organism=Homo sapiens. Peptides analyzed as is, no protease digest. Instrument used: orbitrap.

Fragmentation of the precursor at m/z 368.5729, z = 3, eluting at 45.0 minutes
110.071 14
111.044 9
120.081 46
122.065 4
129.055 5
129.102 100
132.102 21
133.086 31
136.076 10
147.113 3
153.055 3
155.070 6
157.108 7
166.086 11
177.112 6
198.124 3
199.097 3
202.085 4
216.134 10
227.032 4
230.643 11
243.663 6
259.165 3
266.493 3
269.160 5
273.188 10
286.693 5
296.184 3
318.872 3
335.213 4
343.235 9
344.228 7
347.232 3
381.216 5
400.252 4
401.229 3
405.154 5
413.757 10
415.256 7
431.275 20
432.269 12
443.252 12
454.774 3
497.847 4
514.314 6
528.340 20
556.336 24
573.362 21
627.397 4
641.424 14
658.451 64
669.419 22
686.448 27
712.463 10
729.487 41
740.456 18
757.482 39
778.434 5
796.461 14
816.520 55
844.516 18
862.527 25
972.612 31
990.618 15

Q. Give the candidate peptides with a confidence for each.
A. RRFILASKL (99%)

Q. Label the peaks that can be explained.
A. y1 = 132.102, y3 = 347.232, b2^2 = 157.108, b3^2 = 230.643, b4 = 573.362, b5 = 686.448, b6 = 757.482, b7 = 844.516, b8 = 972.612, y4-H2O = 400.252, b2-NH3 = 296.184, b3-NH3 = 443.252, b4-NH3 = 556.336, b5-NH3 = 669.419, b5-NH3^2 = 335.213, b6-NH3 = 740.456, b7-H2O^2 = 413.757, a5 = 658.451, a6 = 729.487, a7 = 816.520, immonium F = 120.081

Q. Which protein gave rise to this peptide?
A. Testis-expressed protein 2 (TEX2, Q8IWB9), residues 702 to 710.

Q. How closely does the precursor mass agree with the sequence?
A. Compared with the calculated m/z (368.5731), the error amounts to -0.6 ppm.